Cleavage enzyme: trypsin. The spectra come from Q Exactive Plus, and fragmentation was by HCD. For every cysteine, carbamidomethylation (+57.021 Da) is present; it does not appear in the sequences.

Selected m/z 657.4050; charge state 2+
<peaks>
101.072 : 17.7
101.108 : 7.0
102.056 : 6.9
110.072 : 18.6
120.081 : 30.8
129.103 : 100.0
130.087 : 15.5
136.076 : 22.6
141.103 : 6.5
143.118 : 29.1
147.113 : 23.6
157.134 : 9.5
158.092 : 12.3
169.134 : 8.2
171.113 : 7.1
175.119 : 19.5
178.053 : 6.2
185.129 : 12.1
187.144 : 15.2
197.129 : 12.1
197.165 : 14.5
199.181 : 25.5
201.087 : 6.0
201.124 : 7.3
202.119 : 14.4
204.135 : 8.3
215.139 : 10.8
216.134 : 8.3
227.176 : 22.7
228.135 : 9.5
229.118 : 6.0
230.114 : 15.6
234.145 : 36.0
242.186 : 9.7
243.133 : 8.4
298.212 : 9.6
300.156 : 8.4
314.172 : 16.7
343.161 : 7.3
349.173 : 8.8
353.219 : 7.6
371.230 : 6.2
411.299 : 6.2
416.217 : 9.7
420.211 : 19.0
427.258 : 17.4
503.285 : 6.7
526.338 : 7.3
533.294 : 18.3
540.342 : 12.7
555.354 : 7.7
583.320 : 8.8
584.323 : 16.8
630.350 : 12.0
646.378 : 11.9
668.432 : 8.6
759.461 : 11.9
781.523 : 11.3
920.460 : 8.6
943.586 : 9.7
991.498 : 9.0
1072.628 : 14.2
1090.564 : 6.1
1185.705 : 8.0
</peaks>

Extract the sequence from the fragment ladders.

A precursor at m/z 657.4050 with charge 2+ means a neutral mass of 1312.795 Da.

Take water plus a proton (19.018) as the start and read the y series from the C-terminus:
y1 147.113: +128.095 = K
y2 234.145: +87.032 = S
y3 349.173: +115.028 = D
y4 420.211: +71.038 = A
y5 533.294: +113.083 = L/I
y6 646.378: +113.084 = L/I
y7 759.461: +113.083 = L/I
y9 943.586: +184.125 = tentatively A + L/I, order unknown
y10 1072.628: +129.042 = E
y11 1185.705: +113.077 = L/I
Between the last y ion and the whole peptide (MH+): 128.10 = K

b ladder, read from the N-terminal end, beginning with a proton (1.007):
b2 242.186: +241.179 = tentatively K + L/I, order unknown
b3 371.230: +129.044 = E
b5 555.354: +184.124 = tentatively A + L/I, order unknown
b6 668.432: +113.078 = L/I
b7 781.523: +113.091 = L/I

Putting the steps together: KLE[gap 184.124]LLLADSK. This is not a full sequence. L is written for L/I.

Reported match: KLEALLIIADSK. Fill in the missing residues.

- AL: calculated 184.121, observed 184.124
Peptide mass: 1312.797 Da (calculated).

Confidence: 0.99
Fragment assignments:
| m/z | ion |
|---|---|
| 101.108 | a1 |
| 102.056 | E immonium |
| 129.103 | y1-H2O |
| 130.087 | y1-NH3 |
| 147.113 | y1 |
| 216.134 | y2-H2O |
| 234.145 | y2 |
| 242.186 | b2 |
| 298.212 | ALL internal |
| 300.156 | IAD internal |
| 314.172 | LEA internal |
| 349.173 | y3 |
| 353.219 | b3-H2O |
| 371.230 | b3 |
| 411.299 | ALLI internal |
| 420.211 | y4 |
| 427.258 | LEAL internal |
| 533.294 | y5 |
| 555.354 | b5 |
| 646.378 | y6 |
| 668.432 | b6 |
| 759.461 | y7 |
| 781.523 | b7 |
| 943.586 | y9 |
| 1072.628 | y10 |
| 1185.705 | y11 |